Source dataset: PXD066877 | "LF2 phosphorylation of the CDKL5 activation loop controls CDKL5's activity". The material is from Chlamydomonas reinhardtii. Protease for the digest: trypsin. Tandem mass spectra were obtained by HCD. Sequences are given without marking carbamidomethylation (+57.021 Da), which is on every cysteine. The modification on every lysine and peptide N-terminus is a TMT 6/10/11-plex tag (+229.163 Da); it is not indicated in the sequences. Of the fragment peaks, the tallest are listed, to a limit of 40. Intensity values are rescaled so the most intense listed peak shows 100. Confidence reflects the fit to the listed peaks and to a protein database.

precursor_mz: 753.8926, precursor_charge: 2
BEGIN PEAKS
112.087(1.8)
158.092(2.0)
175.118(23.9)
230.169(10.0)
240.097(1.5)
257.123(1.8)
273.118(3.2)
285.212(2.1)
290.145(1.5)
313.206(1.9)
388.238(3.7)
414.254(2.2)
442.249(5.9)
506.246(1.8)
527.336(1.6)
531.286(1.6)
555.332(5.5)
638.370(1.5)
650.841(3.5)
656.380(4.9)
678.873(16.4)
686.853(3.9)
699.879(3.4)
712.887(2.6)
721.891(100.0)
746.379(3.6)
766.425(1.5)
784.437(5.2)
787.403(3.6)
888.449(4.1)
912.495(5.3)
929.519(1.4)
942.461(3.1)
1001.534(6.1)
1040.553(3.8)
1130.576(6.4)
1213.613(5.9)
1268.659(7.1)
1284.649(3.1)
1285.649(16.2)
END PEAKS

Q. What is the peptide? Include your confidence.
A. M[+15.9949]ELTQQQIDR
Probability correct: 0.99
Also possible: none

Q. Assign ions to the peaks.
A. y1 at 175.118 | y2 at 290.145 | y4 at 531.286 | y6 at 787.403 | y7 at 888.449 | y8 at 1001.534 | y9 at 1130.576 | b2 at 506.246 | y1-NH3 at 158.092 | y2-NH3 at 273.118 | b2-CH4SO at 442.249 | b3-CH4SO at 555.332 | b4-CH4SO at 656.380 | b5-CH4SO at 784.437 | b6-CH4SO at 912.495 | b7-CH4SO at 1040.553 | b9-CH4SO at 1268.659 | p-CH4SO++ at 721.891 | imm(R-NH3) at 112.087 | cleaved tag at 230.169

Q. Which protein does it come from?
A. Cytoplasmic dynein 2 heavy chain 1 (DHC1B, Q9SMH5), residues 2007 to 2016; number of other genes with the same peptide: 1.

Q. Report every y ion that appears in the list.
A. y1, y2, y4, y6, y7, y8 and y9.

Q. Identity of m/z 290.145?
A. Identity of m/z 290.145: y2 - the last 2 residues (DR), charge 1+.

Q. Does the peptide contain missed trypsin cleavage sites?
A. Zero.